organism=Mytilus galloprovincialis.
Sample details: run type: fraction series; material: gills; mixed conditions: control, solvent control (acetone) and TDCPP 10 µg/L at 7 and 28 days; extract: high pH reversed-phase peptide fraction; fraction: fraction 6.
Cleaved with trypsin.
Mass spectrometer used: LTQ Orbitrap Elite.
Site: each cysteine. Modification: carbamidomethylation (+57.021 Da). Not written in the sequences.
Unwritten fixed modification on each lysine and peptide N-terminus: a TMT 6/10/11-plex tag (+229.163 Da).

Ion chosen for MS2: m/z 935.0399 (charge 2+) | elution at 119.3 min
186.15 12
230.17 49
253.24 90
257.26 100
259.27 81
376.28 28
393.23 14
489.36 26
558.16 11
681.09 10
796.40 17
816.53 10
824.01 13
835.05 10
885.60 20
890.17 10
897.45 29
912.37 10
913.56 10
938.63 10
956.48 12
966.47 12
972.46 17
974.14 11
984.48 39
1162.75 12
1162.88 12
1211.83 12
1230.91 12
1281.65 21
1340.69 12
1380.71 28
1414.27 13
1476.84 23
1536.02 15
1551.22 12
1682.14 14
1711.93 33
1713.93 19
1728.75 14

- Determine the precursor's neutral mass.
  Neutral mass = 2 × (m/z − 1.00728) = 1868.065 Da.

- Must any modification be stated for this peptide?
  No, none.

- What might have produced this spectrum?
  #1 YGGSTTTSPSLVIK 99%

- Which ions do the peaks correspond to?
  - 230.17: whole tag
- 376.28: y1
- 393.23: b1
- 489.36: y2
- 796.40: b6
- 885.60: y6
- 897.45: b7
- 956.48: a8
- 966.47: b8-H2O
- 984.48: b8
- 1281.65: b11
- 1380.71: b12
- 1476.84: y13